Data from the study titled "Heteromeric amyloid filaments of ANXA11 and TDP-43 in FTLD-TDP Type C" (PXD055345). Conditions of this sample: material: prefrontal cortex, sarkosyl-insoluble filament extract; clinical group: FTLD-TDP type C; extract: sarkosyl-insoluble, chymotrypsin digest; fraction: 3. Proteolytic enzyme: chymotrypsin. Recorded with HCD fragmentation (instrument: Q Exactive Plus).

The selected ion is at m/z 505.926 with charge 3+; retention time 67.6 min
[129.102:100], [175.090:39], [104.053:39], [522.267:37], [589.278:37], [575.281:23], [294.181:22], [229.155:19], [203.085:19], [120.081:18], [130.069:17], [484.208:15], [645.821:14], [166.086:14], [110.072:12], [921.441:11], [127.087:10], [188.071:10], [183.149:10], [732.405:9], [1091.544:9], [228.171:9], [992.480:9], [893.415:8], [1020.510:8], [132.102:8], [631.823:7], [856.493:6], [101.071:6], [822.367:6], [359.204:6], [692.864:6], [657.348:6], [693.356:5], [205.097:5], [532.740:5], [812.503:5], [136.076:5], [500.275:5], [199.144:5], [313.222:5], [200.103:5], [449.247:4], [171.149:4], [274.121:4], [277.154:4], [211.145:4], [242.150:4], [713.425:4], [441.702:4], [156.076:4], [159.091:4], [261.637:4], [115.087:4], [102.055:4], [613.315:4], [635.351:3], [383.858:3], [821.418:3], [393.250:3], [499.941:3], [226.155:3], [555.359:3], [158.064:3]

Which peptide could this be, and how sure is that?
1. MAAQENHLEVVKF - 99%

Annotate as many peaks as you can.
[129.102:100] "?", [175.090:39] "a2", [104.053:39] "imm. M", [522.267:37] "?", [589.278:37] "?", [575.281:23] "?", [294.181:22] "y2", [229.155:19] "?", [203.085:19] "b2", [120.081:18] "imm. F", [130.069:17] "?", [484.208:15] "?", [645.821:14] "?", [166.086:14] "y1", [110.072:12] "imm. H", [921.441:11] "?", [127.087:10] "?", [188.071:10] "?", [183.149:10] "?", [732.405:9] "?", [1091.544:9] "?", [228.171:9] "?", [992.480:9] "?", [893.415:8] "?", [1020.510:8] "?", [132.102:8] "?", [631.823:7] "?", [856.493:6] "?", [101.071:6] "imm. Q", [822.367:6] "?", [359.204:6] "?", [692.864:6] "y12++", [657.348:6] "y11++", [693.356:5] "?", [205.097:5] "?", [532.740:5] "?", [812.503:5] "?", [136.076:5] "?", [500.275:5] "?", [199.144:5] "?", [313.222:5] "?", [200.103:5] "?", [449.247:4] "?", [171.149:4] "?", [274.121:4] "b3", [277.154:4] "y2-NH3", [211.145:4] "?", [242.150:4] "?", [713.425:4] "?", [441.702:4] "?", [156.076:4] "?", [159.091:4] "?", [261.637:4] "?", [115.087:4] "?", [102.055:4] "imm. E", [613.315:4] "y10-NH3++", [635.351:3] "?", [383.858:3] "?", [821.418:3] "?", [393.250:3] "y3", [499.941:3] "?", [226.155:3] "?", [555.359:3] "?", [158.064:3] "?"

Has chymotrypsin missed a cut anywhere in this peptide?
1, C-terminal to L8.

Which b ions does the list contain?
b2 and b3.